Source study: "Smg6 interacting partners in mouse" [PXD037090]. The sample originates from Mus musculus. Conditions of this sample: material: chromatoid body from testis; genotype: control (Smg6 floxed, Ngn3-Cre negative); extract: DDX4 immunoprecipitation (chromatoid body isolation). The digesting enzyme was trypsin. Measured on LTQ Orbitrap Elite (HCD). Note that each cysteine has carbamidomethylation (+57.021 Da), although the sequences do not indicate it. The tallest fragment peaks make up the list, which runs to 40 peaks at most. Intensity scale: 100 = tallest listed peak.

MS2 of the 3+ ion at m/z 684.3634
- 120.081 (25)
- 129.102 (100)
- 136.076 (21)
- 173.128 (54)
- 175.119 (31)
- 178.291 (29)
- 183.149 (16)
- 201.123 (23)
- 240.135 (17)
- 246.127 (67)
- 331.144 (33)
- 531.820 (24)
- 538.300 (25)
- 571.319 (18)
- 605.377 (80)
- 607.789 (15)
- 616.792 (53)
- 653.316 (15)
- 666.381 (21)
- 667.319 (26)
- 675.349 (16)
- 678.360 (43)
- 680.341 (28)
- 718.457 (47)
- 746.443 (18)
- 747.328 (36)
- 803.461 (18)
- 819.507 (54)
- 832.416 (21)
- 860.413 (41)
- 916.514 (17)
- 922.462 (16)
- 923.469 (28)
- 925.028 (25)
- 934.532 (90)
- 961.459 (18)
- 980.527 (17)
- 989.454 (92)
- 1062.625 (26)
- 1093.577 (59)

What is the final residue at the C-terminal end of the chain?
Residue: arginine (R).

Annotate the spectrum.
120.081 = immonium F; 175.119 = y1; 531.820 = y9++; 605.377 = y5; 607.789 = b10-H2O++; 616.792 = b10++; 667.319 = b11++; 678.360 = prec-H2O+++; 718.457 = y6; 747.328 = b6; 819.507 = y7; 832.416 = a7; 860.413 = b7; 916.514 = y8-H2O; 934.532 = y8; 961.459 = a8; 989.454 = b8; 1062.625 = y9

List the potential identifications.
AIRDMCLEKDTLGLFLR (firm, 99%)